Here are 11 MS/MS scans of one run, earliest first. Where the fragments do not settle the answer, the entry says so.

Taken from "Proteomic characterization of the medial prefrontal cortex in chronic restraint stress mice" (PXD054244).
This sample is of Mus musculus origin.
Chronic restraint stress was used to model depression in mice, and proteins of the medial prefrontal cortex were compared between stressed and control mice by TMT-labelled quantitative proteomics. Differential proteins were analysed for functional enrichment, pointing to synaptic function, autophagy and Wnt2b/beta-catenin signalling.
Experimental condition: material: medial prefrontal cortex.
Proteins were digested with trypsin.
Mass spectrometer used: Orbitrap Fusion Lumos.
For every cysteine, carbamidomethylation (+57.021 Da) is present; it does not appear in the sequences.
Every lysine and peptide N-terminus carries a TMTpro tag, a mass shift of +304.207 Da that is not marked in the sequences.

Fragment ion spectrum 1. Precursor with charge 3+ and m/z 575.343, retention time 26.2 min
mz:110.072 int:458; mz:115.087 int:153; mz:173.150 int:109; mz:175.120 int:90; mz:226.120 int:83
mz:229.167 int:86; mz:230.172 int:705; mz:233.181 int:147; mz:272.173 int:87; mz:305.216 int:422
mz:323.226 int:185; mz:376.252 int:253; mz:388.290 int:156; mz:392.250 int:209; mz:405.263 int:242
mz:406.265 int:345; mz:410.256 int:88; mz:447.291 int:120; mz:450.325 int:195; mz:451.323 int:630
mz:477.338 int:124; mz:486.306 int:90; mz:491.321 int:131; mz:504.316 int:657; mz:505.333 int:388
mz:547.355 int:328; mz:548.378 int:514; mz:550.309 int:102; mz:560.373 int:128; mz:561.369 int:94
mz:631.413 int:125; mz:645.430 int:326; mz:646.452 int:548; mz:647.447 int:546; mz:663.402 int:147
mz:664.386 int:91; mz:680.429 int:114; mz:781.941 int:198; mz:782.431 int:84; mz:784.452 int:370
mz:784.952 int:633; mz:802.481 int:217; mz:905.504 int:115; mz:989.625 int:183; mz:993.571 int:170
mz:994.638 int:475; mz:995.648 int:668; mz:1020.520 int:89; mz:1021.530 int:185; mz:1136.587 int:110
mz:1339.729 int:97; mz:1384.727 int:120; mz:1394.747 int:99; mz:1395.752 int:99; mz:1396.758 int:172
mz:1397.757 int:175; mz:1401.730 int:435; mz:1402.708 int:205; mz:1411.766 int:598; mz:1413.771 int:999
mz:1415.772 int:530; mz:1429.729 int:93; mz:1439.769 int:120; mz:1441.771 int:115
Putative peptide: TSGLRPMEPK
Conf.: 80%
Neutral mass: 1723.007 Da
Assignments:
451.323 → y1
548.378 → y2
305.216 → cleaved tag
406.265 → b1
802.481 → b5-NH3
663.402 → b4
905.504 → y5
550.309 → b3
410.256 → b5^2

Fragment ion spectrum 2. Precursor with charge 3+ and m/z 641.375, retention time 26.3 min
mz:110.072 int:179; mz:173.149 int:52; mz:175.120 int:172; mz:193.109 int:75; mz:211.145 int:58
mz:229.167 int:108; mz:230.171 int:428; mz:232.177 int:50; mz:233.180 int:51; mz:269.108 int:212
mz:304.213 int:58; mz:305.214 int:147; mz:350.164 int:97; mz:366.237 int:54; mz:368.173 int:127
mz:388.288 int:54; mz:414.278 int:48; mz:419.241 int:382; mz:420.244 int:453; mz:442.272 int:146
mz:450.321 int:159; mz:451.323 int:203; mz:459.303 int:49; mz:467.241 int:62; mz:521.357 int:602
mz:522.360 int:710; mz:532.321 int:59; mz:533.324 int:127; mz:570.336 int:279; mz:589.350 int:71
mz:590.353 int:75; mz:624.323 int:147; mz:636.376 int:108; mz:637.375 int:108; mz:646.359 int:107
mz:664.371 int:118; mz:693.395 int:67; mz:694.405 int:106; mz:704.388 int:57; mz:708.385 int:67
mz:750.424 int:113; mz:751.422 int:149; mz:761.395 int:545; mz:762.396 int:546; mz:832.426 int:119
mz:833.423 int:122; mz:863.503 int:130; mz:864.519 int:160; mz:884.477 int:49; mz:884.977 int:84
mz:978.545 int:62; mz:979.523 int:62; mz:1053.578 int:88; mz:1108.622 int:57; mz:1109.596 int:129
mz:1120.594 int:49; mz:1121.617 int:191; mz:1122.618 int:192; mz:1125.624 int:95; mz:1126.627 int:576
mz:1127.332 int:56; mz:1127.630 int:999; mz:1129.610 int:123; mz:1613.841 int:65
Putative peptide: no peptide assigned
Neutral mass: 1921.103 Da

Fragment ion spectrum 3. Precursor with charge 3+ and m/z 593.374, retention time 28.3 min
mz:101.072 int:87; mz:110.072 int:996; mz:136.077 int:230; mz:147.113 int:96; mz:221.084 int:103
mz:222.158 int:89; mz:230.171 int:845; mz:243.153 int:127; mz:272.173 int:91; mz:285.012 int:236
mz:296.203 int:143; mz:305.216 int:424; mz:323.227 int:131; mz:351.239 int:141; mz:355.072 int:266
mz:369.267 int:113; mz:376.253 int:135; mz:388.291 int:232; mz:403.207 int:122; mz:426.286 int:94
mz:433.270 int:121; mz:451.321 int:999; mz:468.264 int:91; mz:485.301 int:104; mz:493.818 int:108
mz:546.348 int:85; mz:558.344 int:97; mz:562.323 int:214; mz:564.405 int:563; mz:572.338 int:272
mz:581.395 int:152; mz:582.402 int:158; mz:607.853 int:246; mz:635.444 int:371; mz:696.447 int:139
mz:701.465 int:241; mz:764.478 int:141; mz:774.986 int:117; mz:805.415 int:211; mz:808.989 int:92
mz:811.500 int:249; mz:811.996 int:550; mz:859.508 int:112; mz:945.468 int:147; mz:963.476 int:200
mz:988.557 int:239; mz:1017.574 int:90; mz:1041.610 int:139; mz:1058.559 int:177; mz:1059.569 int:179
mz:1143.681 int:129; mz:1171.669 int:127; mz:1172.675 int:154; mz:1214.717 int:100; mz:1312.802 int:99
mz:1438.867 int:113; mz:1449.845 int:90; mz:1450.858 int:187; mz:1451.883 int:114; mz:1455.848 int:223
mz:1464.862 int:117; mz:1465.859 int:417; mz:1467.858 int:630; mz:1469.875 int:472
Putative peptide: KNYEALK
Conf.: 90%
Organism: Mus musculus
Neutral mass: 1777.100 Da
Assignments:
451.321 → y1
564.405 → y2
305.216 → cleaved tag
635.444 → y3
572.338 → b4^2
607.853 → b5^2
136.077 → imm Y
764.478 → y4
1041.610 → y6
1143.681 → b4
369.267 → b1^2
1214.717 → b5
426.286 → b2^2

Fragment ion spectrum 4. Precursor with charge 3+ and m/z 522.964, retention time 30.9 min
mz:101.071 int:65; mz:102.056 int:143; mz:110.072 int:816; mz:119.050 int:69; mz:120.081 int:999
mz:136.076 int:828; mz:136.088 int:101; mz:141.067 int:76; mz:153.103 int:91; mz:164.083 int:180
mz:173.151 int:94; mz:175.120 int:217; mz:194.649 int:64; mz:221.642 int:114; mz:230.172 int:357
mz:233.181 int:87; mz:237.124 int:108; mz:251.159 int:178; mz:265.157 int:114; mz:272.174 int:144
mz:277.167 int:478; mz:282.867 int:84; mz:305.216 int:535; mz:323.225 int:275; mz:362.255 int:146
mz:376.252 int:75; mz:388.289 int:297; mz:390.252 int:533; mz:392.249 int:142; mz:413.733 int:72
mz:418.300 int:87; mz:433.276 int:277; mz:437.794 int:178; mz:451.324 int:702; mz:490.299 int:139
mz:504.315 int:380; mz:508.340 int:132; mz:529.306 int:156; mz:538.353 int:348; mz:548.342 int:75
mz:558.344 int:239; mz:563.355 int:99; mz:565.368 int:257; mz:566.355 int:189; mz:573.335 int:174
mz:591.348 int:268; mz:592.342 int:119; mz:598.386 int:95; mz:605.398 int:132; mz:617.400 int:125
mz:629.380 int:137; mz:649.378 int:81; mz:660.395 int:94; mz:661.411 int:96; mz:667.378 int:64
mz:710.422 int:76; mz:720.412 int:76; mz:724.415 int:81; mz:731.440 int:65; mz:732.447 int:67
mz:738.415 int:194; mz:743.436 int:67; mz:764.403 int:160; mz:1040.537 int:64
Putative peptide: QASFTYNK
Conf.: 85%
Organism: Mus musculus
Neutral mass: 1565.870 Da
Assignments:
120.081 → imm F
136.076 → imm Y
451.324 → y1
305.216 → cleaved tag
504.315 → b2
433.276 → b1
591.348 → b3
565.368 → y2
738.415 → b4
573.335 → b3-H2O
563.355 → a3
720.412 → b4-H2O
710.422 → y3-H2O
548.342 → y2-NH3
101.071 → imm Q

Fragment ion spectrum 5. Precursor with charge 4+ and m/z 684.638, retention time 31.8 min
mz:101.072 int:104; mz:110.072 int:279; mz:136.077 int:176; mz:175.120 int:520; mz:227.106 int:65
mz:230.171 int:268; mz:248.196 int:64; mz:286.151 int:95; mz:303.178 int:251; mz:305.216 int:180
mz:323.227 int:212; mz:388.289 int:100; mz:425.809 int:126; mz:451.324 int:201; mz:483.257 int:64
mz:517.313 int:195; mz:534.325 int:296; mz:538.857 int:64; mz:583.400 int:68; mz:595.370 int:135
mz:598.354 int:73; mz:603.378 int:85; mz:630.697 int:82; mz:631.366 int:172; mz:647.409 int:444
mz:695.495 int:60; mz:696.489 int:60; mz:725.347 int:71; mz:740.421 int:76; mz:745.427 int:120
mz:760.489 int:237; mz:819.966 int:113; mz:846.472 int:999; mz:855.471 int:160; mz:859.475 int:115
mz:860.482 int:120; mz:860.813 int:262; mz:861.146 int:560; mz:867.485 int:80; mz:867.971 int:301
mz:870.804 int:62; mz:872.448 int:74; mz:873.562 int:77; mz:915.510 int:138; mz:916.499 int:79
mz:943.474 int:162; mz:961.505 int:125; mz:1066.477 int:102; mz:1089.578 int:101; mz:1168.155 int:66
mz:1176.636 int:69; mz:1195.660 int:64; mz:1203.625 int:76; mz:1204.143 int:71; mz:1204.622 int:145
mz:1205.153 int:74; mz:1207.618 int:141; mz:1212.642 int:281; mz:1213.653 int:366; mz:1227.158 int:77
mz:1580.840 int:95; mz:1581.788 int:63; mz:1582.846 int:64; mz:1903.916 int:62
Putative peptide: unidentified
Neutral mass: 2734.523 Da

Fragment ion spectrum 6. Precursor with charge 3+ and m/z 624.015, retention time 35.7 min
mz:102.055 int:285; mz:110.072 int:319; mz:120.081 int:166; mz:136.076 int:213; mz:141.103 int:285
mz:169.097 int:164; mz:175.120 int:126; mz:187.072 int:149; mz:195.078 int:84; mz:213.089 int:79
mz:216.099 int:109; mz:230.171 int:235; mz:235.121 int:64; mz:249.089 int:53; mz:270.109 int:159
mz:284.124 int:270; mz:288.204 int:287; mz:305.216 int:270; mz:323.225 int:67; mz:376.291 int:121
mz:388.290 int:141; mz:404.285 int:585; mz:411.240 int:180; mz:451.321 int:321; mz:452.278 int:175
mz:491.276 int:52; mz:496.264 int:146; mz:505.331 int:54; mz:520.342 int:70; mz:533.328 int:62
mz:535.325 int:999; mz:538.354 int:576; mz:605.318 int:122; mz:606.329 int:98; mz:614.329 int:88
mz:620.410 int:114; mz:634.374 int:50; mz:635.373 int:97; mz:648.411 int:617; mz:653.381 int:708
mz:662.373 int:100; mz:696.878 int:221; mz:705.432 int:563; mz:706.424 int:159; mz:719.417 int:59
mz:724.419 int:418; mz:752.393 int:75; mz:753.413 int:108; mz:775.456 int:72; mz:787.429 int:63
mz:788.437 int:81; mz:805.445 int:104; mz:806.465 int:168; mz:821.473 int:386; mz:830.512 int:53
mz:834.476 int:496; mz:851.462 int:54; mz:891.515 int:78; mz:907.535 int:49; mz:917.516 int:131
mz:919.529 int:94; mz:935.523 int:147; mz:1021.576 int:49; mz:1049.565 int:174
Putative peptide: unassigned
Neutral mass: 1869.023 Da

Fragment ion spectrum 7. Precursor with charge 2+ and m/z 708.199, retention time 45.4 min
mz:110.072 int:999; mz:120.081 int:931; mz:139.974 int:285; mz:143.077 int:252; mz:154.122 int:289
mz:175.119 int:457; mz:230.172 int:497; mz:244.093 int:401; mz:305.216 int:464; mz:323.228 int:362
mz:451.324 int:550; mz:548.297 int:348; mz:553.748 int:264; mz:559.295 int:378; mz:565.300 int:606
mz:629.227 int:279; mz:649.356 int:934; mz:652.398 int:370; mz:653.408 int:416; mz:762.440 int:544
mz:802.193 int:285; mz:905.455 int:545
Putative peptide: not identified
Neutral mass: 1414.383 Da

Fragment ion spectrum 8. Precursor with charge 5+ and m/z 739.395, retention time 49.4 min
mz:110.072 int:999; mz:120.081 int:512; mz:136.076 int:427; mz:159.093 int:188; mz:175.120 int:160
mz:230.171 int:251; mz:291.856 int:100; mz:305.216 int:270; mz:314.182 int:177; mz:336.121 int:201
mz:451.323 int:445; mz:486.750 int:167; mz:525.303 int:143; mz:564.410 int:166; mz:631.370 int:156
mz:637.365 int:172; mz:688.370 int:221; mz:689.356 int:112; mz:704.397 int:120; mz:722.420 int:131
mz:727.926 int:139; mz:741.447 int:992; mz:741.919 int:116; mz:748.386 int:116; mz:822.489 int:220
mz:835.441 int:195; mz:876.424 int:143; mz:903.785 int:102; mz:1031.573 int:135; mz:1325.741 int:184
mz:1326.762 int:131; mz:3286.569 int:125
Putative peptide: unidentified
Neutral mass: 3691.939 Da

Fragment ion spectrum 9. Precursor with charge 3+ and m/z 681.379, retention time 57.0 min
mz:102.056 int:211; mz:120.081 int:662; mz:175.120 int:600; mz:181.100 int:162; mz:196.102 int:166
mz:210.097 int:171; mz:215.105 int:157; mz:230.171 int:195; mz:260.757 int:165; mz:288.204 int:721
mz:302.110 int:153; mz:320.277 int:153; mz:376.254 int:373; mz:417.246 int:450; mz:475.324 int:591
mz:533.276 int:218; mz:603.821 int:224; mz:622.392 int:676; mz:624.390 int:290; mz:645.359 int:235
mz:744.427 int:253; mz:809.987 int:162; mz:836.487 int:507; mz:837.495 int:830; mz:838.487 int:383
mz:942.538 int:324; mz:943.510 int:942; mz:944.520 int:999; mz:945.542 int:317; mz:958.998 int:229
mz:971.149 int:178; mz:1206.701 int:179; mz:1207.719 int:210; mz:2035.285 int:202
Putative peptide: unidentified
Neutral mass: 2041.115 Da

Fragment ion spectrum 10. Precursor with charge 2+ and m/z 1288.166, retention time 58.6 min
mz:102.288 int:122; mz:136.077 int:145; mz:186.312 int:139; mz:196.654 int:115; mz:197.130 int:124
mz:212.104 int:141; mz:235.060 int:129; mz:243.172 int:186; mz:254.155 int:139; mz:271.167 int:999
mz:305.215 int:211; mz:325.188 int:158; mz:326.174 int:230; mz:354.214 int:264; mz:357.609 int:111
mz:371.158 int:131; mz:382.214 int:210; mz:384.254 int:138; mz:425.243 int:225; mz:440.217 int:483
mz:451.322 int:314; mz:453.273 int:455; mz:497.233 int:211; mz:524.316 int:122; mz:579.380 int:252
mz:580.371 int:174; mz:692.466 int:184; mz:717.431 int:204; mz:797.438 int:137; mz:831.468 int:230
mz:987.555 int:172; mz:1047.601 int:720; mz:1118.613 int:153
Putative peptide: no reliable match
Neutral mass: 2574.317 Da

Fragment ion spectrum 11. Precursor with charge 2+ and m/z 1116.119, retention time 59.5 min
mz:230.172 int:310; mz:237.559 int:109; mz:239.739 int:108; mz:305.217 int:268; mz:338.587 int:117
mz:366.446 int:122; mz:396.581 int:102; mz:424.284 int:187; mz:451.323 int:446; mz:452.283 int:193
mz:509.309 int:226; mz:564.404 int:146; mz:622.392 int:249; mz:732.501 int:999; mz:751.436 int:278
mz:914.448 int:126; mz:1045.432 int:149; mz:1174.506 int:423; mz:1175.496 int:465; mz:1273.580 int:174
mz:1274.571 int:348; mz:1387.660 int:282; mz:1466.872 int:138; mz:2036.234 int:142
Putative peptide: no peptide assigned
Neutral mass: 2230.223 Da